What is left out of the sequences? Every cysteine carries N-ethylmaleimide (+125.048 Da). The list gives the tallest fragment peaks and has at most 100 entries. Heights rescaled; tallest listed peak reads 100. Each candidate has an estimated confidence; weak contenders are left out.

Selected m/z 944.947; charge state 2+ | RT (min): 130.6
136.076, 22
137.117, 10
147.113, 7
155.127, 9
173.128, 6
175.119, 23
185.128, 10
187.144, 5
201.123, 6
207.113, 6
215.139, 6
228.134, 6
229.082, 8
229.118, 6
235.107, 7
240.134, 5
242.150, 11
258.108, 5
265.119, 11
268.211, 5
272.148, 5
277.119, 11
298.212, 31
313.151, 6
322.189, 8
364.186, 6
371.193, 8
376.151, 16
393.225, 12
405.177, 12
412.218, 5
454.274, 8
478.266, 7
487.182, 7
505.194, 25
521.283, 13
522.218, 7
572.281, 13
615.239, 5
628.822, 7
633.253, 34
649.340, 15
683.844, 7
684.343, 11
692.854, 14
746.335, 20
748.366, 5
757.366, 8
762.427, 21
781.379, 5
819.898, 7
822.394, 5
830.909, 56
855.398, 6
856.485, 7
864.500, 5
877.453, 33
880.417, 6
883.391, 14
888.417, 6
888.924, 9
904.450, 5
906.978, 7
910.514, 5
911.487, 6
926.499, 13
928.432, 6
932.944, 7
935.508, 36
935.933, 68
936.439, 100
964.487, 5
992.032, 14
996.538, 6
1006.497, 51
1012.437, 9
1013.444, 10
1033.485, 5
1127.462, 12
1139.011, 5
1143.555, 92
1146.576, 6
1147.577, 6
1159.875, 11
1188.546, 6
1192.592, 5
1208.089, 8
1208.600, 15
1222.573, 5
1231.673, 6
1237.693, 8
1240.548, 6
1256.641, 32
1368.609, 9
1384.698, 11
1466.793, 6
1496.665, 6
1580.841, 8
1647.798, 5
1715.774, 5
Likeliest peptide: [Acetyl]-ADFEQLHEDLQQAFR
Chance of being right: 0.70
Alternatives: none
Ion assignments:
  175.119 y1
  201.123 internal DL-CO
  229.082 b2
  229.118 internal DL
  242.150 internal QL
  258.108 internal EQ
  277.119 internal FE
  322.189 y2
  371.193 internal EQL
  376.151 b3
  393.225 y3
  405.177 internal FEQ
  487.182 b4-H2O
  505.194 b4
  521.283 y4
  572.281 y9 2+
  615.239 b5-H2O
  628.822 y10 2+
  633.253 b5
  649.340 y5
  683.844 y11-H2O 2+
  684.343 y11-NH3 2+
  692.854 y11 2+
  746.335 b6
  748.366 y12-H2O 2+
  762.427 y6
  822.394 y13-NH3 2+
  830.909 y13 2+
  855.398 a7
  877.453 y7
  883.391 b7
  888.417 y14 2+
  888.924 y14 2+ isotope
  935.933 parent-H2O 2+
  936.439 parent-NH3 2+
  1006.497 y8
  1012.437 b8
  1013.444 b8 isotope
  1127.462 b9
  1143.555 y9
  1240.548 b10
  1256.641 y10
  1368.609 b11
  1384.698 y11
  1496.665 b12

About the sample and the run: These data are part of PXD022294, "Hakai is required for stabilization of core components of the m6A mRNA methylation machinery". The sample was sourced from Drosophila melanogaster. Sample conditions: strain: S2R+; material: cells; silac mix: Hakai knockdown (heavy) vs lacZ control knockdown (light), forward. The proteins underwent trypsin digestion. Spectra were recorded on Q Exactive Plus using HCD fragmentation.